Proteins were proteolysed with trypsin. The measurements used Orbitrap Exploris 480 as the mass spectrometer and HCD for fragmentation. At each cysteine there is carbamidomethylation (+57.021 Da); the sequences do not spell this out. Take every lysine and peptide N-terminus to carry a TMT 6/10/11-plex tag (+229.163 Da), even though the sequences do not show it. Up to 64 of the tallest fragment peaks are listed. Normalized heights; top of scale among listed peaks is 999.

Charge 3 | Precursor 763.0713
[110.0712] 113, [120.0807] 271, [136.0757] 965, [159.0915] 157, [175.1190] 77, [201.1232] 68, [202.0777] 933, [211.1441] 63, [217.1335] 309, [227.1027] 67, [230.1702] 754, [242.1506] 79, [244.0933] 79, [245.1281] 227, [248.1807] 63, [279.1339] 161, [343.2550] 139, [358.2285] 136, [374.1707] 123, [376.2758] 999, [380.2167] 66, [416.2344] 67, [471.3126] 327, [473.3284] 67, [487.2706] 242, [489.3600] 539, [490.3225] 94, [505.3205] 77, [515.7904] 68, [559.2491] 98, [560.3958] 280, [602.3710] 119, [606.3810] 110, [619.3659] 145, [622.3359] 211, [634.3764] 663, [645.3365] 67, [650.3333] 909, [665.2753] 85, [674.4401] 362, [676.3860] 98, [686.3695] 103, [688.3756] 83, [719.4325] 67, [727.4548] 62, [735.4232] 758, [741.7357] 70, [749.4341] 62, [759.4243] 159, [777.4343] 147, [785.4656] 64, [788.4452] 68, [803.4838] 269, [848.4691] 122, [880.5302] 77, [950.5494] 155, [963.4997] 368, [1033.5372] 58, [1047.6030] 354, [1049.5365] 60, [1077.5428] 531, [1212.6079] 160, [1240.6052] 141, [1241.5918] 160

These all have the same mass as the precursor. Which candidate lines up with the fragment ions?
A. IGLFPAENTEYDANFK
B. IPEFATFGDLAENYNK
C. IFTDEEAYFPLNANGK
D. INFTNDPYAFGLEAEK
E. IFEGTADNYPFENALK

Select E (IFEGTADNYPFENALK).

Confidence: confident
Interpreted peaks: immonium F 120.0807, immonium Y 136.0757, int PF-CO 217.1335, cleaved tag 230.1702, int EN 244.0933, int PF 245.1281, b1 343.2550, int PFE 374.1707, y1 376.2758, y2 489.3600, b2 490.3225, y7-NH3^2 515.7904, int PFENA 559.2491, y3 560.3958, b3 619.3659, y4 674.4401, b4 676.3860, b5-H2O 759.4243, b5 777.4343, y5-H2O 785.4656, y5 803.4838, b6 848.4691, y6 950.5494, b7 963.4997, y7 1047.6030, b8 1077.5428, a9 1212.6079, b9 1240.6052